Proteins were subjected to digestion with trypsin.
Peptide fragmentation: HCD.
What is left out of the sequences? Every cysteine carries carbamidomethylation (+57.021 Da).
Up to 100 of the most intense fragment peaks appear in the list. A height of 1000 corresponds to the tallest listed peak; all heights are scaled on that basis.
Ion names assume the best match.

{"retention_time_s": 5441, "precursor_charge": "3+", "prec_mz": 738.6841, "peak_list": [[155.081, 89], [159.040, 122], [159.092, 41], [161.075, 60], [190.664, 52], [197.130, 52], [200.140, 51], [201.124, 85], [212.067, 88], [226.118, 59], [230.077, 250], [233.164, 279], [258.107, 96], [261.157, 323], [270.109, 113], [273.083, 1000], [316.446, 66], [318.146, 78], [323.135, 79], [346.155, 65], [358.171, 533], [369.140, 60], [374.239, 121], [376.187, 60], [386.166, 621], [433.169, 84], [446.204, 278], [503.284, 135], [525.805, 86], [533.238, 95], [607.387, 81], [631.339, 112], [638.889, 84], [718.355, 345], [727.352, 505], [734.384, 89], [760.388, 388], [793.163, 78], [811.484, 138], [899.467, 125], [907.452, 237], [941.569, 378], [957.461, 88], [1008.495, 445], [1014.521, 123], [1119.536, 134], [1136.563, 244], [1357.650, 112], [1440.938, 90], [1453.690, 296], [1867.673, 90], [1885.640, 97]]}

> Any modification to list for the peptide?
Yes - carbamylation on the N-terminus.

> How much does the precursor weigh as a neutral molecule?
Using (m/z − 1.00728) × 3, the mass is 2213.030 Da.

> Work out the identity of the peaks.
ion	m/z
y2 +NK	261.157
y3 +L	374.239
y4 +E	503.284
y5 +Q	631.339
y6 +E	760.388
y7 +F	907.452
y8 +T	1008.495
y9 +Q	1136.563
y12 +PGY	1453.690
y12 2+	727.352
b1 +(carb)-D	159.040
b2 +N	273.083
b3 +I	386.166
b4 +F	533.238
y9-NH3	1119.536
y12-H2O 2+	718.355
b3-NH3	369.140
a3	358.171
internal PG	155.081
internal EQ	258.107
internal DPG	270.109
internal PGY	318.146
internal FID	376.187
internal DPGY	433.169
internal PGYQ	446.204

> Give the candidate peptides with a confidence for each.
(carb)-DNIFIDPGYQTFEQELNK [firm]

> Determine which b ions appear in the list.
b1, b2, b3 and b4.

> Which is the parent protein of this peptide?
Zinc finger MYM-type protein 2 (ZMYM2, Q9UBW7), residues 1160 to 1177.